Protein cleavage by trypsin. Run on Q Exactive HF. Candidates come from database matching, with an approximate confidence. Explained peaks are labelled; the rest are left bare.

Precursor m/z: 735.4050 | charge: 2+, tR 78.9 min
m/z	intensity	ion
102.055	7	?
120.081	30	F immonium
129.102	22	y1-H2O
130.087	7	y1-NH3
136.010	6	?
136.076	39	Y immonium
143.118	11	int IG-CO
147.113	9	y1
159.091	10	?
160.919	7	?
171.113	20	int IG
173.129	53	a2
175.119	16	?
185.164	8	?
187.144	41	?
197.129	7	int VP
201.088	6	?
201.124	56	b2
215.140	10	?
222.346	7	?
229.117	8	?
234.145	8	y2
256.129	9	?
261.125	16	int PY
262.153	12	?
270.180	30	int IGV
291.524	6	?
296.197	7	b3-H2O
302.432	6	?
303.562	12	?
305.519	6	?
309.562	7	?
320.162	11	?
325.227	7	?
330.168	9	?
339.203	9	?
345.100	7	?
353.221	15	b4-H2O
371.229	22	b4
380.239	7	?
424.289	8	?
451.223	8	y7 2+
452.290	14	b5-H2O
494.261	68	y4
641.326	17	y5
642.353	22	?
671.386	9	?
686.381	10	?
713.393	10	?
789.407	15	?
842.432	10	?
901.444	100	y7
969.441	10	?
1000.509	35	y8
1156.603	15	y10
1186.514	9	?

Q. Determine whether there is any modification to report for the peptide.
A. Modifications to report: none.

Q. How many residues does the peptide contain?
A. The peptide has 13 residues.

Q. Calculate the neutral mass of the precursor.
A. Result 1468.795 Da; calc: (m/z − 1.00728) × 2.

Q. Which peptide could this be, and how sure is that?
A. SIIGVVPYFPYSK, almost certain, 99%

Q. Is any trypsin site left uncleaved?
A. No missed sites.